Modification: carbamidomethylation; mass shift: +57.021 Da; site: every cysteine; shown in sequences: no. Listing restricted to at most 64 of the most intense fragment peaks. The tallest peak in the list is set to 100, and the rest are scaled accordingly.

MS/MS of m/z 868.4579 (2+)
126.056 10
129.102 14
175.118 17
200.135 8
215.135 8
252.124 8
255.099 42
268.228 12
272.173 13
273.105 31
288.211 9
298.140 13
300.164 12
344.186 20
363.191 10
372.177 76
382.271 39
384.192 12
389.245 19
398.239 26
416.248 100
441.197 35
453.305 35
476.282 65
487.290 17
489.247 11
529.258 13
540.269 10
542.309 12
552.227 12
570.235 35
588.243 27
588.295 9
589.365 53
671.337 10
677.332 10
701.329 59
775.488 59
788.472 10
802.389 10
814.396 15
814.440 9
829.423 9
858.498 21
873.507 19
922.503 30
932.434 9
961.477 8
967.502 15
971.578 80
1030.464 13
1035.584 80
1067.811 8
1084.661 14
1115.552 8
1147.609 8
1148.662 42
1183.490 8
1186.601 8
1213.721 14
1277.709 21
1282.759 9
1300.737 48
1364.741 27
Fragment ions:
175.118: y_1 +R
389.245: y_3 +TI
476.282: y_4 +S
589.365: y_5 +L
922.503: y_8 +M(+15.99)SV
1035.584: y_9 +L
1148.662: y_10 +I
1277.709: y_11 +E
1364.741: y_12 +S
273.105: b_2 +(+42.01)-TE
372.177: b_3 +V
588.243: b_5 +SE
701.329: b_6 +I
858.498: y_8-CH4SO
971.578: y_9-CH4SO
1300.737: y_12-CH4SO
255.099: b_2-H2O
441.197: b_4-H2O
570.235: b_5-H2O
1030.464: b_9-H2O
344.186: a_3
Top candidate: (+42.01)-TEVSEILM(+15.99)SVLSTIR (confidence 99%)
PTMs: acetylation on the N-terminus and oxidation on M8; Elemental formula: C74H130N18O27S; Calculated monoisotopic mass: 1734.9074 Da; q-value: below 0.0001

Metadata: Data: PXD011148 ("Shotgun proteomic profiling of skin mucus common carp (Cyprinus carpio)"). The sample originates from Cyprinus carpio. Protease: trypsin. Run on TripleTOF 5600.